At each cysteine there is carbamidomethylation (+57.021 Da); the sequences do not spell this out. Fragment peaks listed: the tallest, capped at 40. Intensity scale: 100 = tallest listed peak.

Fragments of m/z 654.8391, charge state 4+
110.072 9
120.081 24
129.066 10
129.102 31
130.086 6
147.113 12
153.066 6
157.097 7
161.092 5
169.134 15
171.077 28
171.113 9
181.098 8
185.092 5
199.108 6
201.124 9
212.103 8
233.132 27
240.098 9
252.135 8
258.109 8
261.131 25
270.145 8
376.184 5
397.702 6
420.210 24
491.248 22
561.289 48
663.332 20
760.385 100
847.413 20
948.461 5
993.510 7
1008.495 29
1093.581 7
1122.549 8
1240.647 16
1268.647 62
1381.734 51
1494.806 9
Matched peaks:
147.113: y1
420.210: y4
491.248: y5
663.332: y7
760.385: y8
847.413: y9
948.461: y10
261.131: b2
397.702: b7^2+
1008.495: b9
561.289: b10^2+
1268.647: b11
1381.734: b12
1494.806: b13
129.102: y1-18
130.086: y1-17
233.132: a2
1240.647: a11
129.066: internal AG
157.097: internal SP-28
171.113: internal PT-28
181.098: internal PT-18
185.092: internal SP
199.108: internal PT
201.124: internal IS
252.135: internal PTA-18
270.145: internal PTA
376.184: internal DLF
110.072: Imm-H
120.081: Imm-F
Assignment: M[+15.9949]LKPGNHVDLFLISSTSPTAAGTDK
How sure: 0.98
Mods: oxidation on M1
Chemical formula: C114H186N30O38S
Mass error: +0.3 ppm
Bond coverage: 14 of 24
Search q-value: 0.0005
Stretches of unproven order: M1-L2, K3-H7, V8-D9, T19-A20, G22-D24

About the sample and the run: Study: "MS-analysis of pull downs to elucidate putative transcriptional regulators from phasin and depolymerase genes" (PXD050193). The sample was sourced from Cupriavidus necator H16. The protease here was trypsin. Acquisition instrument: Q Exactive HF. Charge deconvolution was applied to those fragments whose charge was readable.